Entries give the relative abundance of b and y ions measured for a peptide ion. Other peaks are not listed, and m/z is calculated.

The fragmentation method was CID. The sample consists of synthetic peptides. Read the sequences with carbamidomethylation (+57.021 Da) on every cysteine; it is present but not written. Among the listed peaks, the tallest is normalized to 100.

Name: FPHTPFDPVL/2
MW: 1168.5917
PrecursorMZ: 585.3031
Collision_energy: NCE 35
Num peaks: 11
328.223 13 y3
443.250 2 y4
470.222 11 b8(2+)
483.235 4 b4
511.769 5 y9(2+)
519.756 100 b9(2+)
687.371 5 y6
727.356 3 b6
842.383 23 b7
939.436 3 b8
1038.504 9 b9

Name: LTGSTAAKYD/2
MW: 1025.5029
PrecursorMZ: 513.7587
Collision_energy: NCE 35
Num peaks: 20
215.139 36 b2
272.160 1 b3
297.108 31 y2
359.193 9 b4
365.708 2 b8(2+)
406.693 2 y8(2+)
425.203 26 y3
447.240 20 b9(2+)
457.217 40 y9(2+)
460.240 9 b5
496.240 67 y4
531.277 11 b6
567.277 29 y5
602.314 7 b7
668.325 24 y6
730.409 29 b8
755.357 9 y7
812.378 100 y8
893.473 14 b9
913.426 17 y9

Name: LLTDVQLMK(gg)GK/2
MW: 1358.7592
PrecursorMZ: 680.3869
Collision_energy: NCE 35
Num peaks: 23
204.134 7 y2
227.175 11 b2
328.223 8 b3
409.731 2 y6(2+)
443.250 16 b4
446.272 43 y3
459.265 17 y7(2+)
516.779 4 y8(2+)
542.318 23 b5
567.303 100 y9(2+)
577.313 63 y4
607.334 6 b10(2+)
623.845 97 y10(2+)
670.377 29 b6
690.397 42 y5
783.461 23 b7
818.455 71 y6
914.502 16 b8
917.524 25 y7
1032.551 25 y8
1133.598 45 y9
1156.639 30 b9
1213.661 7 b10

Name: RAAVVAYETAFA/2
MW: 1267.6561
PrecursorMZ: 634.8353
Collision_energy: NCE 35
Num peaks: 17
237.123 13 y2
308.160 1 y3
398.251 3 b4
409.208 3 y4
481.259 5 b9(2+)
497.319 6 b5
516.777 24 b10(2+)
538.251 8 y5
568.357 9 b6
590.311 100 b11(2+)
701.314 4 y6
731.420 9 b7
772.351 4 y7
860.462 7 b8
871.420 2 y8
961.510 4 b9
1032.547 44 b10

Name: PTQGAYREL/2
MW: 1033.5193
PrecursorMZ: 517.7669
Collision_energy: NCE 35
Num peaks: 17
199.108 17 b2
327.166 13 b3
384.188 3 b4
387.698 6 b7(2+)
417.246 13 y3
418.717 13 y7(2+)
452.220 33 b8(2+)
455.225 7 b5
469.241 12 y8(2+)
580.309 34 y4
618.288 3 b6
651.346 19 y5
708.367 100 y6
774.389 6 b7
836.426 85 y7
903.432 4 b8
937.474 26 y8

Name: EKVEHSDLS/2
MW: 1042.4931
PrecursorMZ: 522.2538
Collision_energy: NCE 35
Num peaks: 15
219.134 11 y2
243.632 5 b4(2+)
258.145 11 b2
357.213 5 b3
413.190 35 b7(2+)
421.193 14 y4
457.733 24 y8(2+)
469.733 100 b8(2+)
486.256 27 b4
558.252 30 y5
623.315 73 b5
687.294 16 y6
710.347 3 b6
786.363 32 y7
825.374 22 b7